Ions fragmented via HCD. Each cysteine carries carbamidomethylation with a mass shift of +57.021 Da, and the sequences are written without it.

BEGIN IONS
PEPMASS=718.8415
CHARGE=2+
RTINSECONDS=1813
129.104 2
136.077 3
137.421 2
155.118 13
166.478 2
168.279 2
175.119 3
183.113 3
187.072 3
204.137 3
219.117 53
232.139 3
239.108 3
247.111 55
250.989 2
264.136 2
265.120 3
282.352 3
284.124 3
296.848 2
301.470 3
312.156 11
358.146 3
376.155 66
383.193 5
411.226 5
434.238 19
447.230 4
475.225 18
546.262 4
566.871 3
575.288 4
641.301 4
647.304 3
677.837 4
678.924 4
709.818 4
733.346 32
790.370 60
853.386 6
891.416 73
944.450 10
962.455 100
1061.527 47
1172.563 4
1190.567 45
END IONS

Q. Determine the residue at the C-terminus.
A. Residue: arginine (R).

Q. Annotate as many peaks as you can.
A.
| m/z | ion |
|---|---|
| 175.119 | y1 |
| 434.238 | y4 |
| 733.346 | y7 |
| 790.370 | y8 |
| 891.416 | y9 |
| 962.455 | y10 |
| 1061.527 | y11 |
| 1190.567 | y12 |
| 247.111 | b2 |
| 376.155 | b3 |
| 475.225 | b4 |
| 546.262 | b5 |
| 647.304 | b6 |
| 944.450 | y10-18 |
| 1172.563 | y12-18 |
| 183.113 | b2-64 |
| 312.156 | b3-64 |
| 358.146 | b3-18 |
| 411.226 | b4-64 |
| 219.117 | a2 |
| 447.230 | a4 |

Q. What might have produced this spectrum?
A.
1. M[Oxidation]VEVATGPSDSATR	confident, 99%

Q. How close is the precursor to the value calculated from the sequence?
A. m/z (calc) = 718.8379; error = +5.0 ppm.